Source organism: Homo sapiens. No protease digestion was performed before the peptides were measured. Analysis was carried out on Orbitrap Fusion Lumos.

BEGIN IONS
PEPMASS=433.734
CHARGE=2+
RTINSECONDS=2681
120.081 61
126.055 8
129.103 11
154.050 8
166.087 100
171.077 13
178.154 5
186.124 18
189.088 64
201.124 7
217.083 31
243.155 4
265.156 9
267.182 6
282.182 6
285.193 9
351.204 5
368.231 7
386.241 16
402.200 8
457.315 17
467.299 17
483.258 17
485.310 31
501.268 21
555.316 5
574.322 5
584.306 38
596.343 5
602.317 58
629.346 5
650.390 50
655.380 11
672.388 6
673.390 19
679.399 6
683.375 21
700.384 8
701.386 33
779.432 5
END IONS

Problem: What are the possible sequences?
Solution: SEGKVTVF, very high, 99%

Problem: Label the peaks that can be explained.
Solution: 166.087 [y1+], 265.156 [y2+], 650.390 [y6+], 779.432 [y7+], 217.083 [b2+], 402.200 [b4+], 501.268 [b5+], 602.317 [b6+], 701.386 [b7+], 483.258 [b5-H2O+], 584.306 [b6-H2O+], 683.375 [b7-H2O+], 189.088 [a2+], 574.322 [a6+], 673.390 [a7+], 186.124 [int GK], 201.124 [int VT], 285.193 [int GKV], 386.241 [int GKVT], 120.081 [immonium F]

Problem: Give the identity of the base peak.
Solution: You are looking at y1+ at m/z 166.087, which corresponds to the last residue (F), charge 1+.

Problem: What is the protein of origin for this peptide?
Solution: DENN domain-containing protein 3 (DENND3, A2RUS2), residues 922 to 929.

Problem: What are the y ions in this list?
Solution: y1, y2, y6 and y7.

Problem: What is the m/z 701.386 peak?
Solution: The ion b7+ gives the peak at m/z 701.386; it corresponds to the first 7 residues (SEGKVTV), charge 1+.